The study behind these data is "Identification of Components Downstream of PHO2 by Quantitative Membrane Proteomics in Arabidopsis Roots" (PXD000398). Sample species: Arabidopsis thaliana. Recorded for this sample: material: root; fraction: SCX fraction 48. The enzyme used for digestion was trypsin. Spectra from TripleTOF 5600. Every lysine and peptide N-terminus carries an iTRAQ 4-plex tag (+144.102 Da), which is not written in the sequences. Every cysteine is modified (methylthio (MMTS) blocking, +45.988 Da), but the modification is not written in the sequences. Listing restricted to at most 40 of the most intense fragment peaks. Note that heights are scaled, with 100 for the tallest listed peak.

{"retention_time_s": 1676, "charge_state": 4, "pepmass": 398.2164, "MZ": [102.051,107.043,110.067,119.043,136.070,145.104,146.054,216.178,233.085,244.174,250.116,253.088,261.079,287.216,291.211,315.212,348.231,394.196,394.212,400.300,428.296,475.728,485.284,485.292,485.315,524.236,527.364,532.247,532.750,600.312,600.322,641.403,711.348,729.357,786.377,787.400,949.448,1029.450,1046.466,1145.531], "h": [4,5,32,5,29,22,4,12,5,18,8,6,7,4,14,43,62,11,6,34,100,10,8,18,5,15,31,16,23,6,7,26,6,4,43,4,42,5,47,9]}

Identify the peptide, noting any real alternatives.
VALVNYGEDHGK (prob. 0.99)

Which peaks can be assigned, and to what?
y1 291.21
y2 348.23
y3 485.29
y4 600.32
y5 729.36
y6 786.38
y7 949.45
y8++ 532.25
b1 244.17
b2 315.21
b3 428.30
b4 527.36
b5 641.40
y5-H2O 711.35
y8-NH3 1046.47
y9-NH3 1145.53
a1 216.18
a2 287.22
a3 400.30

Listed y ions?
y1, y2, y3, y4, y5, y6, y7 and y8.